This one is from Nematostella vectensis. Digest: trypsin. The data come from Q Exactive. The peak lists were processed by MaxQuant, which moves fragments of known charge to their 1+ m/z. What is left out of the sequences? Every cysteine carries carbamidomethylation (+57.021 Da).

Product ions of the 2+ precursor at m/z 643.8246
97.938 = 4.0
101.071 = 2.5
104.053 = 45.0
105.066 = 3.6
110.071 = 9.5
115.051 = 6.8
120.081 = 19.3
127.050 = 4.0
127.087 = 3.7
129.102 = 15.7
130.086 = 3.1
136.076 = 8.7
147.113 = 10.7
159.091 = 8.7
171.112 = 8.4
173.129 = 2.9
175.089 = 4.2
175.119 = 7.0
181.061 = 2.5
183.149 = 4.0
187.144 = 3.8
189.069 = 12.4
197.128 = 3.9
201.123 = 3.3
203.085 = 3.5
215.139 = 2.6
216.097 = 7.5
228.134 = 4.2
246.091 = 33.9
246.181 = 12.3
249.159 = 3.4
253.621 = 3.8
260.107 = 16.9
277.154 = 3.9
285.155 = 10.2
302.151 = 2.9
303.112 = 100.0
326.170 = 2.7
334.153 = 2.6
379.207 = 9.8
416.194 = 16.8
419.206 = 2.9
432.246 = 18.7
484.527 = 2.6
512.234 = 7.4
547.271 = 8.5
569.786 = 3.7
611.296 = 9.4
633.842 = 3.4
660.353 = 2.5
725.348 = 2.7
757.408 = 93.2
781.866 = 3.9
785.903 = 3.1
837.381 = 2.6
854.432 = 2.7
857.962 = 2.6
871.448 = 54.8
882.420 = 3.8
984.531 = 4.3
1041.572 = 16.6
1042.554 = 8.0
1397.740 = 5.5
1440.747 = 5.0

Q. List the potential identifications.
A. [Carbamyl]-AMGLNPIDGEVK (0.90)

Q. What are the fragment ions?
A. 147.113 is y(1)+ | 246.181 is y(2)+ | 432.246 is y(4)+ | 547.271 is y(5)+ | 660.353 is y(6)+ | 757.408 is y(7)+ | 379.207 is y(7)++ | 871.448 is y(8)+ | 984.531 is y(9)+ | 115.051 is b(1)+ | 246.091 is b(2)+ | 303.112 is b(3)+ | 416.194 is b(4)+ | 129.102 is y(1)-H2O+ | 130.086 is y(1)-NH3+ | 854.432 is y(8)-NH3+ | 512.234 is b(5)-H2O+ | 837.381 is b(8)-H2O+ | 171.112 is internal-GL | 189.069 is internal-MG | 228.134 is internal-LN | 285.155 is internal-GLN | 302.151 is internal-MGL | 326.170 is internal-PID | 104.053 is imm. M

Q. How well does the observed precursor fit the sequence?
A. A theoretical m/z of 643.8241 puts the error at +0.8 ppm.

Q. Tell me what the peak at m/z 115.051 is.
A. The ion b(1)+ gives the peak at m/z 115.051; it corresponds to the first residue (A), charge 1+.